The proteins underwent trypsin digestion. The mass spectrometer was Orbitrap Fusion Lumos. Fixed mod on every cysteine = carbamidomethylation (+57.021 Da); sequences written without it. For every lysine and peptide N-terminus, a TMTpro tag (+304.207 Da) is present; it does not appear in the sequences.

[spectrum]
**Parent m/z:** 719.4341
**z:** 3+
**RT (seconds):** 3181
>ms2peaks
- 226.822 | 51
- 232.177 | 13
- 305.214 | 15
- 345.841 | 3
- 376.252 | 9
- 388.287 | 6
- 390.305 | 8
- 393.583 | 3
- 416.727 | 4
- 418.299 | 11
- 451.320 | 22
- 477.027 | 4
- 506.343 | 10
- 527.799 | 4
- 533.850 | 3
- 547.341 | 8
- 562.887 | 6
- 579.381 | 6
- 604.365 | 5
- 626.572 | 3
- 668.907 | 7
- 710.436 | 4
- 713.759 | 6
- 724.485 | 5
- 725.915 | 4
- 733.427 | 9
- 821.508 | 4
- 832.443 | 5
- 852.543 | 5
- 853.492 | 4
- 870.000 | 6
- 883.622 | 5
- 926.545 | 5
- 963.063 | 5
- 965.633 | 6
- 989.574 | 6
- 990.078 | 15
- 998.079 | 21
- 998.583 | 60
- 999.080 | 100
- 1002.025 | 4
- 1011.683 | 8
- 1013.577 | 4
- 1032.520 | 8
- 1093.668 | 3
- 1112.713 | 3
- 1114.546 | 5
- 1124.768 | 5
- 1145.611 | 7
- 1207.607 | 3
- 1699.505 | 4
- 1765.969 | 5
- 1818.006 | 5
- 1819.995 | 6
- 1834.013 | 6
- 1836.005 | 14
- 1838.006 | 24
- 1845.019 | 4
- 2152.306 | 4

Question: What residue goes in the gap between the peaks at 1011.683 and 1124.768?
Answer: For a gap of 113.085, the match is leucine or isoleucine (L/I), with residue mass 113.084.

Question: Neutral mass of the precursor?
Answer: First m/z − 1.00728, then × 3: 2155.280 Da.

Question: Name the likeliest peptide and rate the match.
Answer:
- LEGNNAELGAKK: 0.99

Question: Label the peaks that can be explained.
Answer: 305.214 -> intact tag, 390.305 -> a1, 418.299 -> b1, 451.320 -> y1, 506.343 -> y4++, 547.341 -> b2, 562.887 -> y5++, 604.365 -> b3, 713.759 -> precursor-NH3+++, 832.443 -> b5, 853.492 -> b11++, 870.000 -> y11++, 883.622 -> y2, 1011.683 -> y4, 1032.520 -> b7, 1124.768 -> y5, 1145.611 -> b8

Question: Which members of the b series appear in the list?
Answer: b1, b2, b3, b5, b7, b8 and b11.